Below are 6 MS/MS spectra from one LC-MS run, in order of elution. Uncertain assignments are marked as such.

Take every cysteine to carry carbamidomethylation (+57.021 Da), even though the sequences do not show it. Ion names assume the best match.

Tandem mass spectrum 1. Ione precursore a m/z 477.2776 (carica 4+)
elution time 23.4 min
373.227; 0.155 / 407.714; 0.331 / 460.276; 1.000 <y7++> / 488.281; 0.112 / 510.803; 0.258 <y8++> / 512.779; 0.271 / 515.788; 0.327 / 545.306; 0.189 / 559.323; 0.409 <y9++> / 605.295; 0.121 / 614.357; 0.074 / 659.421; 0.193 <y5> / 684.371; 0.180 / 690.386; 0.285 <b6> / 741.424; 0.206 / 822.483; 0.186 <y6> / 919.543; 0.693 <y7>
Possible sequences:
- LKVYEGVPTPYDKIKR (0.90)

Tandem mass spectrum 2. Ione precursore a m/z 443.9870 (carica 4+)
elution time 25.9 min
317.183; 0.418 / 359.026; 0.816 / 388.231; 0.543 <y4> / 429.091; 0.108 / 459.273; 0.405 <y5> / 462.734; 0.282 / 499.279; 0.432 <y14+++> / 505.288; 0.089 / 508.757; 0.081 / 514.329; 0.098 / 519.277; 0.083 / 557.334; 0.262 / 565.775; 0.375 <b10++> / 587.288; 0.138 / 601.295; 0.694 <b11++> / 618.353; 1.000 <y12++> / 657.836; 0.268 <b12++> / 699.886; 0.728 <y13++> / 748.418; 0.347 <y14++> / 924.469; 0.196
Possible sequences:
- GGYPYHGRIEALAAAAR (0.90)

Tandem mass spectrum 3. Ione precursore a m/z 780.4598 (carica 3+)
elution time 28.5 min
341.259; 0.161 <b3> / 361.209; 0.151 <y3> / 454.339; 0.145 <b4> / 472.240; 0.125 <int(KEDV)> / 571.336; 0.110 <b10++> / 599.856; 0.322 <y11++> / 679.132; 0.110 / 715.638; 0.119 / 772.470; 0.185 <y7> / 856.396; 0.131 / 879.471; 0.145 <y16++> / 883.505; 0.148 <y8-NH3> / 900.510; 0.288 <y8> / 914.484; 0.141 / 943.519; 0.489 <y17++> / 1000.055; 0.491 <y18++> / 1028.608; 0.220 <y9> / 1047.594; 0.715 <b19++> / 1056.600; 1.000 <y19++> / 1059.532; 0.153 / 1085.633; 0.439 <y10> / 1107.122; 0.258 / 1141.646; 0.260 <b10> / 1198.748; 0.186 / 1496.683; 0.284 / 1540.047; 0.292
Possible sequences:
- KVILKEDVTDLGKQGQLLDVK (0.99)

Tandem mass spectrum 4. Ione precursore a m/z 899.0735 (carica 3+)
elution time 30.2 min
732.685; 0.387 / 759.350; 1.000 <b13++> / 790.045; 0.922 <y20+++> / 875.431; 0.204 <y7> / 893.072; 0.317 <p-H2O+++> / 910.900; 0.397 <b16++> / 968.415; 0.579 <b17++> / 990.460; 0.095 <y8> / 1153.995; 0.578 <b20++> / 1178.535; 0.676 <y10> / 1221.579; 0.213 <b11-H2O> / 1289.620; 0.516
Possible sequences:
- (pyro)-QTDGDRWRGLAYDTSDDQQDITR (0.60)

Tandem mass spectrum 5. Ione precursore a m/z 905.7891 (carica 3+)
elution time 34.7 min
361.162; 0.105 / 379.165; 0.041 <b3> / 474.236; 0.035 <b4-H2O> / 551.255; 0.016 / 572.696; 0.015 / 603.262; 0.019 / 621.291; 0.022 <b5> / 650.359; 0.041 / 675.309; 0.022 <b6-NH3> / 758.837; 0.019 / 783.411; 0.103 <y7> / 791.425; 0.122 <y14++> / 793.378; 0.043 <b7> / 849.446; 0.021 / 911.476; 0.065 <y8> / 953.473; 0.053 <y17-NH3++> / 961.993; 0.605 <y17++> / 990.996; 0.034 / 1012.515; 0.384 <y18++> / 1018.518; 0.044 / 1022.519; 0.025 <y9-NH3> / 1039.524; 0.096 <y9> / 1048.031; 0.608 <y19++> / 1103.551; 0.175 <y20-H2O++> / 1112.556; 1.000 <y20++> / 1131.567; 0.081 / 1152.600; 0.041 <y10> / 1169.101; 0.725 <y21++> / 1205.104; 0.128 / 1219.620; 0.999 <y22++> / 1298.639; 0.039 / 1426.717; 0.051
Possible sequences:
- NYTIEATPEDRSSVLQQGGTFVFR (0.90)

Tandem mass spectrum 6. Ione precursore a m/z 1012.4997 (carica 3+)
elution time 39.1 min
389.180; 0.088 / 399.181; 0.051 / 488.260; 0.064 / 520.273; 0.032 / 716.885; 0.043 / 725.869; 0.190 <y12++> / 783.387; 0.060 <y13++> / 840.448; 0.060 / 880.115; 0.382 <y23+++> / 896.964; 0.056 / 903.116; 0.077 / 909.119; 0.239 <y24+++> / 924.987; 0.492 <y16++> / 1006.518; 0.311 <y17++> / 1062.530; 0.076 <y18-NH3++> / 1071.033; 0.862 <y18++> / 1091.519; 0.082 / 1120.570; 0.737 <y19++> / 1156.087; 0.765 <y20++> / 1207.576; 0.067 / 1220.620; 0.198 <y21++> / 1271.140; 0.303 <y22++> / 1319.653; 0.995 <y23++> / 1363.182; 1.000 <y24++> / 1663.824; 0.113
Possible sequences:
- YFSPTEAVEYGIIDKVVYNERGSQDR (0.90)

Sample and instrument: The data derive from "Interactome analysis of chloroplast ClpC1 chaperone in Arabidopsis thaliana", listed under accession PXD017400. Sample from Arabidopsis thaliana. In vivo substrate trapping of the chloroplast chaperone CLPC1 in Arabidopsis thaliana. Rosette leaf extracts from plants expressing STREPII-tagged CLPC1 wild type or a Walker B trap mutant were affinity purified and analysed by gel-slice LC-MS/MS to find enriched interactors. Conditions of this sample: material: rosette leaf, StrepTactin affinity eluate. Peptides were produced with trypsin as the protease. Measurements were performed with Q Exactive as the instrument.